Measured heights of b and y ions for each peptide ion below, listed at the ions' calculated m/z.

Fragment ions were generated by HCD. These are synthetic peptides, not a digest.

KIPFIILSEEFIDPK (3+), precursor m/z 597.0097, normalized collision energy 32
147.113 10 y(1)
242.186 5 b(2)
244.166 100 y(2)
359.193 12 y(3)
486.307 8 b(4)
599.392 45 b(5)
619.345 17 y(5)
712.476 40 b(6)
748.388 22 y(6)
825.560 3 b(7)
877.430 13 y(7)
964.462 41 y(8)
1041.634 2 b(9)
1077.546 16 y(9)
1170.677 3 b(10)

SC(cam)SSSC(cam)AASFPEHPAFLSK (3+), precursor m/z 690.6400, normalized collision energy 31
147.113 10 y(1)
234.145 22 y(2)
248.070 85 b(2)
331.697 1 y(6)^2
335.102 18 b(3)
347.229 11 y(3)
400.227 7 y(7)^2
422.134 6 b(4)
494.297 8 y(4)
513.274 41 y(9)^2
565.334 4 y(5)
586.809 12 y(10)^2
630.325 8 y(11)^2
662.387 71 y(6)
665.843 13 y(12)^2
701.362 12 y(13)^2
740.234 1 b(7)
781.377 9 y(14)^2
799.446 19 y(7)
824.893 10 y(15)^2
868.409 10 y(16)^2
911.925 25 y(17)^2
928.489 5 y(8)
1025.542 100 y(9)
1172.610 20 y(10)
1259.642 22 y(11)
1330.679 14 y(12)
1401.716 6 y(13)

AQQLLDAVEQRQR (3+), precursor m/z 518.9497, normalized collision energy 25
175.119 1 y(1)
200.103 19 b(2)
294.172 1 y(4)^2
328.162 5 b(3)
358.694 1 y(5)^2
408.228 1 y(6)^2
441.246 1 b(4)
443.746 9 y(7)^2
501.260 10 y(8)^2
554.330 1 b(5)
557.802 21 y(9)^2
587.337 1 y(4)
614.344 35 y(10)^2
669.357 9 b(6)
678.373 100 y(11)^2
742.402 1 y(12)^2

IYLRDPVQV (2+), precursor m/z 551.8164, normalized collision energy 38
118.086 27 y(1)
246.145 18 y(2)
277.155 30 b(2)
331.187 16 b(5)^2
345.213 1 y(3)
379.713 2 b(6)^2
390.239 3 b(3)
442.266 5 y(4)
546.340 32 b(4)
557.293 1 y(5)
661.367 100 b(5)
713.394 15 y(6)
758.420 52 b(6)
826.478 66 y(7)
857.488 92 b(7)
985.547 15 b(8)
989.541 35 y(8)